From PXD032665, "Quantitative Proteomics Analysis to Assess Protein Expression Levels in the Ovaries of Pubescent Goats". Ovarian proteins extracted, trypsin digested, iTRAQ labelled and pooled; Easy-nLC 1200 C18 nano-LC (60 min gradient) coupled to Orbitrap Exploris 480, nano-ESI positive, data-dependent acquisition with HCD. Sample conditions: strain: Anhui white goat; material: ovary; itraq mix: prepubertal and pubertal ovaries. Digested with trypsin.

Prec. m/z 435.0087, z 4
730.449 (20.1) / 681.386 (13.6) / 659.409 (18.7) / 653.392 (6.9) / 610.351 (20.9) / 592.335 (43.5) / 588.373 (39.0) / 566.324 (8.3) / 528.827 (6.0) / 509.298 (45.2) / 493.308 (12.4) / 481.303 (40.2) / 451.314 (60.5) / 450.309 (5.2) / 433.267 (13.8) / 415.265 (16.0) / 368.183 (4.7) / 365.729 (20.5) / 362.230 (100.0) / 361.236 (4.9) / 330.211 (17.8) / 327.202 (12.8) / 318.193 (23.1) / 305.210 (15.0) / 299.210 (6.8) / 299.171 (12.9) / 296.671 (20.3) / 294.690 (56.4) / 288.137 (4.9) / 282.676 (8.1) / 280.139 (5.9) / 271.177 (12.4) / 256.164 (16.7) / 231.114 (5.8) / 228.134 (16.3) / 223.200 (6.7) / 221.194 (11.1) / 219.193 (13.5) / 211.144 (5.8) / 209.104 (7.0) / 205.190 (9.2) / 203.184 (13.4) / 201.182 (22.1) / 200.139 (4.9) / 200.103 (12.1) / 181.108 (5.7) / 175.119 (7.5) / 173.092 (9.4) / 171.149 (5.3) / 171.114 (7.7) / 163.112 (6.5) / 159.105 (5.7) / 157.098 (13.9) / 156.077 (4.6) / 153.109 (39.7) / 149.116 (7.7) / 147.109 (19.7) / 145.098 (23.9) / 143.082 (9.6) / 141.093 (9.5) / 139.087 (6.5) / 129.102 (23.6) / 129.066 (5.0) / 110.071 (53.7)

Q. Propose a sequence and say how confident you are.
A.
1) [iTRAQ8plex]-GFTAAGVVAAHK[iTRAQ8plex], probability 0.99

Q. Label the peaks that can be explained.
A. 451.314 -> y1 | 588.373 -> y2 | 294.690 -> y2 2+ | 659.409 -> y3 | 330.211 -> y3 2+ | 730.449 -> y4 | 365.729 -> y4 2+ | 415.265 -> y5 2+ | 493.308 -> y7 2+ | 528.827 -> y8 2+ | 282.676 -> y9 4+ | 362.230 -> b1 | 509.298 -> b2 | 610.351 -> b3 | 681.386 -> b4 | 592.335 -> b3-H2O | 481.303 -> a2 | 653.392 -> a4 | 129.066 -> internal AG | 129.102 -> internal GV-CO | 143.082 -> internal AA | 145.098 -> internal TA-CO | 157.098 -> internal GV | 171.114 -> internal VA | 173.092 -> internal TA | 181.108 -> internal AH-CO | 200.103 -> internal AAG | 209.104 -> internal AH | 228.134 -> internal AGV | 256.164 -> internal GVV | 280.139 -> internal AAH | 299.171 -> internal AAGV | 327.202 -> internal AGVV | 110.071 -> imm H | 305.210 -> whole tag